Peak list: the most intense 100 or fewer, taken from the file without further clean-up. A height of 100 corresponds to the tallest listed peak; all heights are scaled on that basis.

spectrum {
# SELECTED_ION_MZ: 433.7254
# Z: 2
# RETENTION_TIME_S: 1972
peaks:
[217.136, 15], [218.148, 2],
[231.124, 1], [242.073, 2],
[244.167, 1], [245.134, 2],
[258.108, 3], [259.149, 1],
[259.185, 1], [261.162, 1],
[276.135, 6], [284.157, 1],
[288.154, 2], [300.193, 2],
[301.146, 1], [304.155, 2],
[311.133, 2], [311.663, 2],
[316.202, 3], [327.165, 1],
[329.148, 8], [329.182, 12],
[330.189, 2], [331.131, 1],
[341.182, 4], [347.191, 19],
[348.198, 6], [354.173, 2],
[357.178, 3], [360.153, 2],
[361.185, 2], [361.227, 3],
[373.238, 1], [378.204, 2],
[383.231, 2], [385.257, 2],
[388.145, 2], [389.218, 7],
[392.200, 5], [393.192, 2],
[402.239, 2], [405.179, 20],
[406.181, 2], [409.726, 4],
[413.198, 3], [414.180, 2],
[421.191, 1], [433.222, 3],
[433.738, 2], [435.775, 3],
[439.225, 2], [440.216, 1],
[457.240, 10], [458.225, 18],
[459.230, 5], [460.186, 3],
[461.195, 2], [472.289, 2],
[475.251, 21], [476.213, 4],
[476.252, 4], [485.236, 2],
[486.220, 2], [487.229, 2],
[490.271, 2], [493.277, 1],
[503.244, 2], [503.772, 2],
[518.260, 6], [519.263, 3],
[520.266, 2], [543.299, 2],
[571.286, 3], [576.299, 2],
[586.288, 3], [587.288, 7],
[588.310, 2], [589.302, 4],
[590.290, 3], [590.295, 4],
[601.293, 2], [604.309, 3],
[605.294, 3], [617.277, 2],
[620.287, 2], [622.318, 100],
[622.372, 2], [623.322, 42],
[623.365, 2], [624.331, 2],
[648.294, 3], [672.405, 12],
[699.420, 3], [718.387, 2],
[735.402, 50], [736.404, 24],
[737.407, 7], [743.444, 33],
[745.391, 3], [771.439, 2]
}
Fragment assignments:
ion	m/z
a2	217.136
y2	218.148
b2	245.134
internal QE	258.108
internal LF	261.162
internal FQ	276.135
internal QEA-18	311.133
y5^2	311.663
internal QEA	329.148
y3-18	329.182
y3-18+i	330.189
y3	347.191
internal LFQ	389.218
b3	392.200
internal FQE	405.179
internal FQE+i	406.181
y4-18	457.240
y4-17	458.225
y4-17+i	459.230
y4	475.251
internal FQEA	476.213
y4+i	476.252
internal LFQE	518.260
internal LFQE+i	519.263
internal LFQE+2i	520.266
y5-18	604.309
y5-17	605.294
y5	622.318
y5+i	623.322
y6	735.402
y6+i	736.404
y6+2i	737.407
Peptide: MLFQEAK (98%)
Precursor error: -0.6 ppm | Measured neutral mass: 865.436 Da | Order not shown by the fragments: A6-K7

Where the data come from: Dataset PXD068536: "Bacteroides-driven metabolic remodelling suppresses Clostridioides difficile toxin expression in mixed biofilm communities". Source organism: Phocaeicola dorei CL02T00C15. Conditions of this sample: strain: CL02T00C15; medium: SAB+ broth. Proteins were proteolysed with trypsin. Acquired on timsTOF Pro.